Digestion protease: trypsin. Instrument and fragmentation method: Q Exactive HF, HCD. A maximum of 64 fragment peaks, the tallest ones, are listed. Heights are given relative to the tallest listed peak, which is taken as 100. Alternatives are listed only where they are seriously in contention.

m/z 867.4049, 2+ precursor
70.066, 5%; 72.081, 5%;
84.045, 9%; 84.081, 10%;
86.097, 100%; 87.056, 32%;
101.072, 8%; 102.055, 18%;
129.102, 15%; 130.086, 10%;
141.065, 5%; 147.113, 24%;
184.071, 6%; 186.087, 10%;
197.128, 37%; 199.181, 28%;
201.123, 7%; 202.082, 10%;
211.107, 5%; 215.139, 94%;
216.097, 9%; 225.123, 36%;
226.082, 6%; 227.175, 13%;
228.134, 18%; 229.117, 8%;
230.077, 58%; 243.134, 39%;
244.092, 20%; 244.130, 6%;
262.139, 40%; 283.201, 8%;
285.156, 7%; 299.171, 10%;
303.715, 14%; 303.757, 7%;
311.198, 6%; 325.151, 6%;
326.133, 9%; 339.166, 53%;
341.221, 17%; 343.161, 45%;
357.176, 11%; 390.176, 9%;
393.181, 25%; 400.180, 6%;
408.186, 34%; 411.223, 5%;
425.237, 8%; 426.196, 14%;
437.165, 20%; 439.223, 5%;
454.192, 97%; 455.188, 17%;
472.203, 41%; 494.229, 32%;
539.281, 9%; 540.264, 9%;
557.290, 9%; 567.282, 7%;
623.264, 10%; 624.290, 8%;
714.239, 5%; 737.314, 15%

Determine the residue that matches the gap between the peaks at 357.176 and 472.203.
The gap comes to 115.027. The residue that fits is aspartate (D), residue mass 115.027.

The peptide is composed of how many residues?
The peptide is 15 residues long.

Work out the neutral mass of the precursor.
1732.795 Da, the result of (m/z minus 1.00728) times 2.

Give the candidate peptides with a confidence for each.
#1 ELNDLGQVQNETMDK (0.99)

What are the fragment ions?
72.081 is V immonium, 84.045 is E-H2O immonium, 84.081 is K-NH3 immonium, 86.097 is L/I immonium, 87.056 is N immonium, 101.072 is Q immonium, 102.055 is a1, 129.102 is y1-H2O, 130.086 is y1-NH3, 147.113 is y1, 186.087 is internal GQ, 201.123 is internal DL-CO, 202.082 is internal ND-CO, 215.139 is a2, 216.097 is internal NE-CO, 225.123 is b2-H2O, 226.082 is internal NE-H2O, 228.134 is internal LN, 229.117 is internal DL, 230.077 is internal ND, 243.134 is b2, 244.092 is internal NE, 244.130 is y2-H2O, 262.139 is y2, 285.156 is internal GQV, 299.171 is internal LGQ, 339.166 is b3-H2O, 343.161 is internal LND, 357.176 is b3, 393.181 is y3, 400.180 is internal NDLG, 454.192 is b4-H2O, 472.203 is b4, 494.229 is y4, 567.282 is b5-H2O, 623.264 is y5, 624.290 is b6-H2O, 737.314 is y6

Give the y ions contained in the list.
y1, y2, y3, y4, y5 and y6.

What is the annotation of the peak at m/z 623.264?
Peak at m/z 623.264, assigned y5: the last 5 residues (ETMDK), charge 1+.

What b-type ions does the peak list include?
b2, b3 and b4.